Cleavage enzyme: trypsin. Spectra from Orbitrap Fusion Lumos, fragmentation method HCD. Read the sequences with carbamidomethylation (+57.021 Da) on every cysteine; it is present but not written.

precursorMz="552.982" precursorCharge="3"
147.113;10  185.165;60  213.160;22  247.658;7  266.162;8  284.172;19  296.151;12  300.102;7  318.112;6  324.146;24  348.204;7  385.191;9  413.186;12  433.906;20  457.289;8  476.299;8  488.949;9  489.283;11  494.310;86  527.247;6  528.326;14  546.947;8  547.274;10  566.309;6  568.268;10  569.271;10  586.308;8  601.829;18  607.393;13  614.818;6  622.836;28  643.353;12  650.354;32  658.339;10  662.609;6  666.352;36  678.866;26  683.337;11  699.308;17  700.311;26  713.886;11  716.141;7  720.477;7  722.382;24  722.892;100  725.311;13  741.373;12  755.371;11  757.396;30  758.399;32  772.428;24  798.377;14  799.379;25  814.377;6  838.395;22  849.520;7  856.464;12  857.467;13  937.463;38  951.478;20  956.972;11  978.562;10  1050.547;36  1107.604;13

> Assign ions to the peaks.
y1 +K = 147.113, y2 +H = 284.172, y4 +PL = 494.310, y4²⁺ = 247.658, y5 +I = 607.393, y6 +L = 720.477, y7 +E = 849.520, y8 +E = 978.562, y9 +E = 1107.604, y10²⁺ +H = 622.836, y11²⁺ +S = 666.352, y12²⁺ +I = 722.892, y13²⁺ +V = 772.428, b2 +LV = 213.160, b8 = 937.463, b9 +L = 1050.547, y2-H2O = 266.162, y4-H2O = 476.299, y12-H2O²⁺ = 713.886, a2 = 185.165, int PLH = 348.204

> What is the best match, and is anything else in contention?
1. LVISHEEELIPLHK [near certain]
Likely also present: HWPFMVVNDAGRPK [z=3] - b2 = 324.146, y4 = 457.289, y5 = 528.326, b4 = 568.268, y6 = 643.353, b5 = 699.308, y7 = 757.396, b6 = 798.377, y8 = 856.464